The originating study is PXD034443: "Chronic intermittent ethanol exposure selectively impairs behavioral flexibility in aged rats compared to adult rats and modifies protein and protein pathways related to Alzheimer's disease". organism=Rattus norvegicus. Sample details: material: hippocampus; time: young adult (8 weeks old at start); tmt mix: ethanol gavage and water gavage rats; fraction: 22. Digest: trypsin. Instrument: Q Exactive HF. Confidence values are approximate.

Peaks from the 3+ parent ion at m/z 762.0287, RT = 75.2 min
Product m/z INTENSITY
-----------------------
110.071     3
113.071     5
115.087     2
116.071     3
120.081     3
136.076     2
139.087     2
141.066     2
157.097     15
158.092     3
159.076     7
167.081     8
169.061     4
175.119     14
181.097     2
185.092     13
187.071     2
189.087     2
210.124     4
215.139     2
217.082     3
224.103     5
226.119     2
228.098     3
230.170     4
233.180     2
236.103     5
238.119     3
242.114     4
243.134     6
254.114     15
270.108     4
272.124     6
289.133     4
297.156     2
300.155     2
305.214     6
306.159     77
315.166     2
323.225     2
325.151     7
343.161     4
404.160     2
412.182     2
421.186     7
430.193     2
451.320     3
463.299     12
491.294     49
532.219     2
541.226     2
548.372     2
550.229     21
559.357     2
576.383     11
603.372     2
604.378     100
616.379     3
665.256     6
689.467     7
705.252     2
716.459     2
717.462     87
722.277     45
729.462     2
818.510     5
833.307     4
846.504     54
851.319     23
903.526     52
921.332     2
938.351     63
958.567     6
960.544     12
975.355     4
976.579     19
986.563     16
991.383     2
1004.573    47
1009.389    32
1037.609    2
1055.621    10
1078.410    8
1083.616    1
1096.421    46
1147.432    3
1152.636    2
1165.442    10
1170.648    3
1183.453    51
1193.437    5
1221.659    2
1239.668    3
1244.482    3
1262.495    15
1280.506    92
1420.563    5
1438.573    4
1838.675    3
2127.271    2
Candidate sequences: {"(tmtpro)-WLLEGTPSSASEGDEDMR": "confident"}
Modified residues: a TMTpro tag on the N-terminus | Formula: C90[13C]7H151N23[15N]2O36S | Monoisotopic mass: 2283.0650 Da | Precursor mass error: -0.3 ppm | Cleavages seen: 17 of 17 | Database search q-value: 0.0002 | Protein: Paralemmin-1 (Palm, Q920Q0) | Protein positions: 54-71 | Species: Rattus norvegicus | Observed mass: 2283.064 Da
Peaks accounted for: 141.066 internal-GT-H2O; 157.097 internal-PS-CO; 158.092 y1-NH3; 159.076 internal-GT; 167.081 internal-PS-H2O; 169.061 internal-EG-H2O; 175.119 y1; 185.092 internal-PS; 187.071 internal-EG; 189.087 internal-SE-CO; 215.139 internal-LE-CO; 217.082 internal-SE; 243.134 internal-LE; 254.114 internal-PSS-H2O; 272.124 internal-PSS; 289.133 y2-NH3; 300.155 internal-LEG; 305.214 intact tag; 306.159 y2; 343.161 internal-GTPS; 404.160 y3-NH3; 421.186 y3; 430.193 internal-PSSAS; 463.299 a1; 491.294 b1; 532.219 y4-H2O; 550.229 y4; 576.383 a2; 604.378 b2; 665.256 y5; 689.467 a3; 705.252 y6-NH3; 717.462 b3; 722.277 y6; 818.510 a4; 833.307 y7-H2O; 846.504 b4; 851.319 y7; 903.526 b5; 921.332 y8-NH3; 938.351 y8; 976.579 a6; 986.563 b6-H2O; 991.383 y9-H2O; 1004.573 b6; 1009.389 y9; 1078.410 y10-H2O; 1083.616 b7-H2O; 1096.421 y10; 1165.442 y11-H2O; 1170.648 b8-H2O; 1183.453 y11; 1262.495 y12-H2O; 1280.506 y12; 1420.563 y14-H2O; 1438.573 y14